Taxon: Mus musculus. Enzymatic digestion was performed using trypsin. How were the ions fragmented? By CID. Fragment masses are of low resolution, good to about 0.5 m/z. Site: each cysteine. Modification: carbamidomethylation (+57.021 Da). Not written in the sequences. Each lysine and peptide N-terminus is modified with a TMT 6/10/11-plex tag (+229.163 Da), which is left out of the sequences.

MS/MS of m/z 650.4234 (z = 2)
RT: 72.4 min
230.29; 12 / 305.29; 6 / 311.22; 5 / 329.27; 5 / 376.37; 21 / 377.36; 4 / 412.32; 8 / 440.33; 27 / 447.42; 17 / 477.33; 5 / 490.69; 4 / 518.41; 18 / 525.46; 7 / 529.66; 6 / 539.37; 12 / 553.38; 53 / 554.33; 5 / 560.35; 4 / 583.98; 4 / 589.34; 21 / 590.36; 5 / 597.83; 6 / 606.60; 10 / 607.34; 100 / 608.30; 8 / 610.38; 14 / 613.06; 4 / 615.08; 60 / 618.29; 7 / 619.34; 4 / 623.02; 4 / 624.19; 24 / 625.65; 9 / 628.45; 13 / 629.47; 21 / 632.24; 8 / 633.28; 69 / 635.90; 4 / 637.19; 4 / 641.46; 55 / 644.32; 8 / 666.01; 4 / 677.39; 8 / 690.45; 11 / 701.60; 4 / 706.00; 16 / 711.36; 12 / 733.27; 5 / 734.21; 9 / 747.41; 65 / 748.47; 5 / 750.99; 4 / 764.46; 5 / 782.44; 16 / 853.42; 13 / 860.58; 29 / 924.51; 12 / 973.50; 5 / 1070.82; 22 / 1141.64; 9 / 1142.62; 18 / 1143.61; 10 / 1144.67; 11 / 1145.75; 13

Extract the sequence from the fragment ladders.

The precursor sits at m/z 650.4234 with charge 2+, so the neutral mass is 1298.832 Da.

From a start of water plus a proton (19.018), the y ions read from the C-terminal end:
y1 376.37: +357.35 = K(+229.16)
y2 447.42: +71.05 = A
y3 518.41: +70.99 = A
y4 589.34: +70.93 = A
y5 690.45: +101.11 = T
y6 747.41: +56.96 = G
y7 860.58: +113.17 = L/I
y8 973.50: +112.92 = L/I
Beyond the last y ion, up to the whole peptide (MH+): 326.34 = P with the terminal +229.16

b ions in order from the N-terminus, measured from a proton (1.007):
b2 440.33: +439.32 = a gap, perhaps L/I + P, after taking off the terminal +229.16
b3 553.38: +113.05 = L/I
b4 610.38: +57.00 = G
b5 711.36: +100.98 = T
b6 782.44: +71.08 = A
b7 853.42: +70.98 = A
b8 924.51: +71.09 = A
Remainder from the last b ion to MH+ minus water: 357.32 = K(+229.16)

It matches PLLGTAAAK, which is 1298.833 Da by calculation. The steps do not tell L from I, so the letters chosen there are not shown by the ladders.

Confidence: confident
Marked peaks: {"y1": 376.37, "y1 13C": 377.36, "a2": 412.32, "b2": 440.33, "y2": 447.42, "y3": 518.41, "a3": 525.46, "b3": 553.38, "b3 13C": 554.33, "y4": 589.34, "y4 13C": 590.36, "b4": 610.38, "prec-H2O 2+": 641.46, "y5": 690.45, "b5": 711.36, "y6": 747.41, "y6 13C": 748.47, "b6-H2O": 764.46, "b6": 782.44, "b7": 853.42, "y7": 860.58, "b8": 924.51, "y8": 973.50}